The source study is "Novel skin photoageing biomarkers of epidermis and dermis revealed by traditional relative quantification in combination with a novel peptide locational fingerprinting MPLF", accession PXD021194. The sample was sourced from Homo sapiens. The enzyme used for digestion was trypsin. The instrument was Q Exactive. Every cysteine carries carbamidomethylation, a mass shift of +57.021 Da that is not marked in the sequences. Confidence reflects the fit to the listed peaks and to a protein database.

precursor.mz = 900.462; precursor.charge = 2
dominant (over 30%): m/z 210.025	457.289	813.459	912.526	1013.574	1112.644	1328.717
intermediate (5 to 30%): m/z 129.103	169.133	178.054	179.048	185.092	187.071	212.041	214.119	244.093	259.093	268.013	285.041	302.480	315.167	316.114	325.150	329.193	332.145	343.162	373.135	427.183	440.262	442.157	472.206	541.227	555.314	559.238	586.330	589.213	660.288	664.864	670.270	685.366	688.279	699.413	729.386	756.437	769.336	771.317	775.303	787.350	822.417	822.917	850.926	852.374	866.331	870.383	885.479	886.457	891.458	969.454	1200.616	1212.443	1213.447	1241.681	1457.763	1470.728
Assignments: 1013.57 y10; 813.46 y8; 457.29 y4; 1112.64 y11; 912.53 y9; 1328.72 y13; 1241.68 y12; 688.28 b7; 373.14 internal-GGEE; 756.44 y7; 586.33 y5; 670.27 b7-H2O; 870.38 b9-H2O; 472.21 b5; 244.09 internal-GGE; 891.46 precursor-H2O(2+); 1457.76 y14; 187.07 internal-GE; 850.93 y17(2+); 822.92 y16(2+) 13C; 343.16 b4; 664.86 y13(2+); 316.11 internal-GEE; 541.23 b6-H2O; 969.45 b10-H2O; 822.42 y16(2+); 259.09 internal-EE; 315.17 a4; 787.35 b8; 129.10 a2; 699.41 y6; 729.39 y14(2+); 214.12 b3; 559.24 b6; 325.15 b4-H2O; 660.29 a7; 440.26 y4-NH3; 769.34 b8-H2O
Peptide matches: {"VGGEESEVTVGGLEPGRK": 0.99}
Molecular formula: C75H126N22O29
Calculated monoisotopic mass: 1798.9061 Da
Explained intensity: 75%
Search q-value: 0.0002
From protein: Tenascin-X (TNXB, P22105)
Organism: Homo sapiens
Precursor neutral mass: 1798.909 Da